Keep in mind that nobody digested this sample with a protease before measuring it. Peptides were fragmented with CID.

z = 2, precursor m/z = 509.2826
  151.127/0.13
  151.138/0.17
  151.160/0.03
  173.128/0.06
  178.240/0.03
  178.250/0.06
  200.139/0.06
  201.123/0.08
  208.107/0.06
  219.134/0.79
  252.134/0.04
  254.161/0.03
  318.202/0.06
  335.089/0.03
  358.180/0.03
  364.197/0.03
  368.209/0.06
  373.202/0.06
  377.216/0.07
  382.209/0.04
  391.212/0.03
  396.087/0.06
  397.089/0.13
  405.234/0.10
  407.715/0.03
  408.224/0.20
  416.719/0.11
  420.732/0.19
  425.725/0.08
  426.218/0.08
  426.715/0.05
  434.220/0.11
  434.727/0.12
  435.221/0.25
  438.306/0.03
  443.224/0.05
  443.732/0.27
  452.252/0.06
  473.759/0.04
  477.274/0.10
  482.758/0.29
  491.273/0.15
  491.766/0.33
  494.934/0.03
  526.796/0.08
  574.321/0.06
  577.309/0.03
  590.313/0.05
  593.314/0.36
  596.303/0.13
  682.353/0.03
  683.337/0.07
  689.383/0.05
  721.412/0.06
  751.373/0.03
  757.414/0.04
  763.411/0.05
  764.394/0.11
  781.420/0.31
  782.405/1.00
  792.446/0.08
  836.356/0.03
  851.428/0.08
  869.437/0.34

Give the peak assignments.
b8-NH3 = 782.405 | y2 = 219.134 | y6 = 593.314 | b9-NH3 = 869.437 | b8-H2O = 781.420 | b9 2+ = 443.732 | b9-NH3 2+ = 435.221 | b4-NH3 = 408.224 | b6-NH3 = 596.303 | b9-H2O 2+ = 434.727 | y4 = 405.234 | y8 = 792.446 | y2-H2O = 201.123 | b7-NH3 = 683.337 | internal-AK = 200.139 | y3 = 318.202 | b2-H2O = 208.107 | y7 = 721.412 | b8-H2O 2+ = 391.212 | b7-H2O = 682.353

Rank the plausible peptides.
QPAKTSSVSL [99%]

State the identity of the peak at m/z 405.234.
m/z 405.234 corresponds to y4, i.e. the last 4 residues (SVSL), charge 1+.

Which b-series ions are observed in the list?
b9.

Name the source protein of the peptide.
Zinc finger CCCH-type antiviral protein 1 (ZC3HAV1, Q7Z2W4), residues 701 to 710.